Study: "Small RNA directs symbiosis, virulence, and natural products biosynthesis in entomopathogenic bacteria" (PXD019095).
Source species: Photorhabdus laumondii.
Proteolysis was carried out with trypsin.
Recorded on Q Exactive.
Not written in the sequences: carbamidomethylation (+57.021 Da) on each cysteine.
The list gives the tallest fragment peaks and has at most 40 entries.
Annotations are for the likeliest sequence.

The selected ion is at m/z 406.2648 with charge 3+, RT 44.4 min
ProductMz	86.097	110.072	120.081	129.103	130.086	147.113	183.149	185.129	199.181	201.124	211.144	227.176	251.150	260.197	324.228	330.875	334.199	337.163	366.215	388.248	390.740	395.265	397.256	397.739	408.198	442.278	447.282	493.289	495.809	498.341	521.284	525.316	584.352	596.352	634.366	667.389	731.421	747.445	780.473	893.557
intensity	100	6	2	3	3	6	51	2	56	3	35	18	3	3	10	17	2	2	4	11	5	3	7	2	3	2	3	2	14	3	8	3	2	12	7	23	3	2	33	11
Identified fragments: y1 = 147.113, y2 = 260.197, y3 = 397.256, y4 = 525.316, y5 = 596.352, y6 = 667.389, y6++ = 334.199, y7 = 780.473, y7++ = 390.740, y8 = 893.557, y8++ = 447.282, y9++ = 495.809, y9+++ = 330.875, b2 = 227.176, b3 = 324.228, y1-H2O = 129.103, y1-NH3 = 130.086, a2 = 199.181, LP-CO internal = 183.149, LA internal = 185.129, LP internal = 211.144, HI internal = 251.150, AQH internal = 337.163, PLLA internal = 395.265, AAQH internal = 408.198, immonium L/I = 86.097, immonium H = 110.072
Sequence: ILPLLAAQHIK, 0.99
Matched intensity: 90%
Cleavages seen: 9 of 10
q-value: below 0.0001
Source protein: ATP-grasp domain-containing protein (GPY51_13560, S4WCG7)
Location: 130-140
Protein's organism: Photorhabdus laumondii
Residues whose order the peaks leave open: none